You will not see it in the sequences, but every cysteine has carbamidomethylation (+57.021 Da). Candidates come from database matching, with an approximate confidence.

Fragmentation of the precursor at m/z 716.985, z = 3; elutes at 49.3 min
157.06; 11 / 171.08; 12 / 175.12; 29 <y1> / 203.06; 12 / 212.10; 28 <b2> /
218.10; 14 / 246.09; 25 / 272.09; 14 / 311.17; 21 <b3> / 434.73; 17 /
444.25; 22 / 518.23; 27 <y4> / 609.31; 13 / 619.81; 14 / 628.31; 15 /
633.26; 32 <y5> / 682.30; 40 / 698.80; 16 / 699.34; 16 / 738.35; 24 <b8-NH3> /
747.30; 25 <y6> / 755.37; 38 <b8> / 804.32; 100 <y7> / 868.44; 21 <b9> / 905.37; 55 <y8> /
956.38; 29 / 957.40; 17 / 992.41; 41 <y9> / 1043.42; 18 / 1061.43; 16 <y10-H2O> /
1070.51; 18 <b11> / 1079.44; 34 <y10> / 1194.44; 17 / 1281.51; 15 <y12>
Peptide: NPVTNTAGLSDSSTGNDNNDR
Probability: 0.99
Calculated mass: 2147.9315 Da
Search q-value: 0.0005
Measured neutral mass: 2147.933 Da
Order not fixed by the main ion series: N1-P2, T4-G8, S10-D11, N18-D20

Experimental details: The sample originates from Arabidopsis thaliana. Proteins were subjected to digestion with trypsin.